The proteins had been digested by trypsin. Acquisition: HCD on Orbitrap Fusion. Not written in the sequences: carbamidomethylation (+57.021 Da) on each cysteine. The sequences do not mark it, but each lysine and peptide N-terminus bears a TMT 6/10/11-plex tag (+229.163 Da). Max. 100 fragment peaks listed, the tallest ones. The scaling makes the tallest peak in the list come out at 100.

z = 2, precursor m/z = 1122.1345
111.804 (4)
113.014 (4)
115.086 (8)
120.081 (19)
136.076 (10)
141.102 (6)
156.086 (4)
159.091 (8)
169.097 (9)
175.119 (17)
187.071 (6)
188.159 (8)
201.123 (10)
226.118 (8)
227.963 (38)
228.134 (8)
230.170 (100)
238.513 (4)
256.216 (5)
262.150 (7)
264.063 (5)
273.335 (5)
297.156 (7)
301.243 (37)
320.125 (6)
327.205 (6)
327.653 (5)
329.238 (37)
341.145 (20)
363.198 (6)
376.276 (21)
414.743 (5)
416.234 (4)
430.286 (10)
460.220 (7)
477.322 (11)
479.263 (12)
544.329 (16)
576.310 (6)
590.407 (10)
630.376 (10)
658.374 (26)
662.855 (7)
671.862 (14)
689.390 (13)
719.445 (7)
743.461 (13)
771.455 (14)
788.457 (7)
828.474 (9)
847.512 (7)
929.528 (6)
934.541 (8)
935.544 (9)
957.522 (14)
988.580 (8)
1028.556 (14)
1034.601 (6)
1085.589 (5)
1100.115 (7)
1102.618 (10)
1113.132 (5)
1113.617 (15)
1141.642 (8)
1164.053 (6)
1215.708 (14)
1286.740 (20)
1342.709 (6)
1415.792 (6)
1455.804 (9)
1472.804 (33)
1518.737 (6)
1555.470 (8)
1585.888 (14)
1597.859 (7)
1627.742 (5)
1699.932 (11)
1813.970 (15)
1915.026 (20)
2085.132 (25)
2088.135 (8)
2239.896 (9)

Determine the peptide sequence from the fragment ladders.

The precursor at m/z 1122.1345 with charge 2+ has a neutral mass of 2242.254 Da.

We read the y series from the C-terminus, starting from water plus a proton (19.018):
y1 175.119: +156.101 = R
y2 262.150: +87.031 = S
y3 363.198: +101.048 = T
y5 576.310: +213.112 = maybe G + R, or N + V; order not shown
y6 689.390: +113.080 = L/I
y7 788.457: +99.067 = V
y9 988.580: +200.123 = maybe L/I + S, or T + V; order not shown
y10 1102.618: +114.038 = N
y11 1215.708: +113.090 = L/I
y12 1286.740: +71.032 = A
y13 1415.792: +129.052 = E
y14 1472.804: +57.012 = G
y15 1585.888: +113.084 = L/I
y16 1699.932: +114.044 = N
y17 1813.970: +114.038 = N
y18 1915.026: +101.056 = T
Interval from the last y ion to the full peptide (MH+): 328.24 = V with the terminal +229.16

b ladder as read from the N-terminus, with a proton (1.007) as the base:
b1 329.238: +328.231 = V with the terminal +229.16
b2 430.286: +101.048 = T
b3 544.329: +114.043 = N
b4 658.374: +114.045 = N
b5 771.455: +113.081 = L/I
b6 828.474: +57.019 = G
b7 957.522: +129.048 = E
b8 1028.556: +71.034 = A
b9 1141.642: +113.086 = L/I
b11 1342.709: +201.067 = maybe N + S; order not shown
b12 1455.804: +113.095 = L/I

Joining the ladders at b 1342.709 and y 988.580: 87.02 = S

That gives VTNNLGEALNSLVL{213.112}TSR; these steps do not settle the rest. Any L could be I.

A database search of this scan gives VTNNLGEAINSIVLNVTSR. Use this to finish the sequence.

213.112 = NV (calculated 213.111)
Peptide mass: 2242.248 Da (calculated).

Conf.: confident, 99%
Peak assignments: 175.119 -> y(1), 187.071 -> internal-GE, 201.123 -> internal-SI, 228.134 -> internal-NL, 230.170 -> cleaved tag, 262.150 -> y(2), 301.243 -> a(1), 327.205 -> internal-VLN, 329.238 -> b(1), 363.198 -> y(3), 430.286 -> b(2), 544.329 -> b(3), 576.310 -> y(5), 630.376 -> a(4), 658.374 -> b(4), 689.390 -> y(6), 743.461 -> a(5), 771.455 -> b(5), 788.457 -> y(7), 828.474 -> b(6), 929.528 -> a(7), 957.522 -> b(7), 988.580 -> y(9), 1028.556 -> b(8), 1085.589 -> y(10)-NH3, 1102.618 -> y(10), 1113.132 -> p-H2O^2, 1113.617 -> p-NH3^2, 1141.642 -> b(9), 1215.708 -> y(11), 1286.740 -> y(12), 1342.709 -> b(11), 1415.792 -> y(13), 1455.804 -> b(12), 1472.804 -> y(14), 1585.888 -> y(15), 1699.932 -> y(16), 1813.970 -> y(17), 1915.026 -> y(18)